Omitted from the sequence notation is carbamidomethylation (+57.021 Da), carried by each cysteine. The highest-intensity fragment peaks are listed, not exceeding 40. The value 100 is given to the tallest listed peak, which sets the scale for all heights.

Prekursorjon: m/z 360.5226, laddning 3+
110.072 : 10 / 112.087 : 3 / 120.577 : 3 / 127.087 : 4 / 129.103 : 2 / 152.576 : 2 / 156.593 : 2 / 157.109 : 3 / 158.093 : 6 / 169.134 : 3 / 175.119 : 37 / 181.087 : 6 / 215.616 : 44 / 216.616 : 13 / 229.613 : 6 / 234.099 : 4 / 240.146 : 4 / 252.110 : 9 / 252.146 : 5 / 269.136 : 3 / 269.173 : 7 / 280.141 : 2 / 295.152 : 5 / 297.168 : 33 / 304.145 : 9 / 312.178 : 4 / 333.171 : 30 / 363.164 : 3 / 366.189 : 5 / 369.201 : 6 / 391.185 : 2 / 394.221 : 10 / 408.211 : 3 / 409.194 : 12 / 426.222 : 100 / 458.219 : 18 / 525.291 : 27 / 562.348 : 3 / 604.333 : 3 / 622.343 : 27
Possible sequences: {"RM(ox)GPPVGGHR": "very strong"}
PTMs: oxidation on M2
Monoisotopic mass: 1078.5454 Da
Intensity explained: 78%
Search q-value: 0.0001
Protein's organism: Homo sapiens
Neutral mass: 1078.546 Da
Residues whose order the peaks leave open: R1-M2
Interpreted peaks:
110.072 : 10 [Imm-H] / 112.087 : 3 [Imm-R-NH3] / 120.577 : 3 [n/a] / 127.087 : 4 [n/a] / 129.103 : 2 [n/a] / 152.576 : 2 [b2++] / 156.593 : 2 [y2++] / 157.109 : 3 [y1-H2O] / 158.093 : 6 [y1-NH3] / 169.134 : 3 [n/a] / 175.119 : 37 [y1] / 181.087 : 6 [b3++] / 215.616 : 44 [n/a] / 216.616 : 13 [n/a] / 229.613 : 6 [b4++] / 234.099 : 4 [n/a] / 240.146 : 4 [b2-CH4SO] / 252.110 : 9 [int GGH] / 252.146 : 5 [n/a] / 269.136 : 3 [b5-H2O++] / 269.173 : 7 [n/a] / 280.141 : 2 [n/a] / 295.152 : 5 [y2-NH3] / 297.168 : 33 [b3-CH4SO] / 304.145 : 9 [b2] / 312.178 : 4 [y2] / 333.171 : 30 [a3] / 363.164 : 3 [n/a] / 366.189 : 5 [n/a] / 369.201 : 6 [y3] / 391.185 : 2 [n/a] / 394.221 : 10 [b4-CH4SO] / 408.211 : 3 [y4-H2O] / 409.194 : 12 [y4-NH3] / 426.222 : 100 [y4] / 458.219 : 18 [b4] / 525.291 : 27 [y5] / 562.348 : 3 [n/a] / 604.333 : 3 [n/a] / 622.343 : 27 [y6]

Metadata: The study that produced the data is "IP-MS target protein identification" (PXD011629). Antibody cross-linked to CNBr-activated Sepharose 4B, pull-down from membrane or nuclear extracts; target band excised from Coomassie-stained SDS-PAGE, in-gel digested; LC-MS/MS on Q Exactive or LTQ Orbitrap Velos. Experimental condition: material: SDS-PAGE gel band of immunoprecipitate; treatment: immunoprecipitation with monoclonal antibody; extract: antibody pull-down, in-gel digest. Enzyme used for proteolysis: trypsin. Fragmented by HCD.